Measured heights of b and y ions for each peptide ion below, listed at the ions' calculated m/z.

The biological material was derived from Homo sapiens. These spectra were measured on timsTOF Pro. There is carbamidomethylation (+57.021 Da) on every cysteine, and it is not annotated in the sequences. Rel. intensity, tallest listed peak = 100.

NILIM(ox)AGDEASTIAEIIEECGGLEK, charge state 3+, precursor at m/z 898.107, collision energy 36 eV
276.155;92 [y2]
341.218;100 [b3]
389.239;52 [y3]
446.261;36 [y4]
454.302;70 [b4]
503.282;94 [y5]
601.338;34 [b5]
663.313;33 [y6]
672.375;74 [b6]
674.327;36 [y12++]
729.396;52 [b7]
730.869;15 [y13++]
792.356;48 [y7]
844.423;19 [b8]
921.398;45 [y8]
1034.482;24 [y9]
1044.503;41 [b10]
1046.491;31 [y20++]
1120.009;35 [y21++]
1147.566;23 [y10]
1232.583;32 [b12]
1276.609;16 [y11]
1345.667;17 [b13]
1347.646;41 [y12]
1545.746;38 [b15]

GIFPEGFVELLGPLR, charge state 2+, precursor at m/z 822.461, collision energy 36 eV
415.234;100 [b4]
442.277;74 [y4]
896.556;57 [y8]
1202.646;83 [b11]
1473.810;30 [y13]

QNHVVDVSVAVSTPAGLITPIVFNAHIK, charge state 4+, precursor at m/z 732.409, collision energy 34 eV
380.168;72 [b3]
396.704;80 [b7++]
397.256;66 [y3]
414.740;43 [y7++]
440.220;81 [b8++]
489.754;37 [b9++]
519.808;63 [y9++]
525.272;77 [b10++]
570.332;66 [y10++]
574.807;63 [b11++]
582.336;51 [y5]
693.331;54 [b6]
729.404;63 [y6]
792.400;41 [b7]
795.972;44 [y15++]
828.473;100 [y7]
846.496;50 [y16++]
879.432;30 [b8]
890.012;39 [y17++]
941.557;43 [y8]
1038.609;63 [y9]
1049.537;54 [b10]
1117.649;54 [y22++]
1139.657;37 [y10]
1148.606;18 [b11]
1252.741;36 [y11]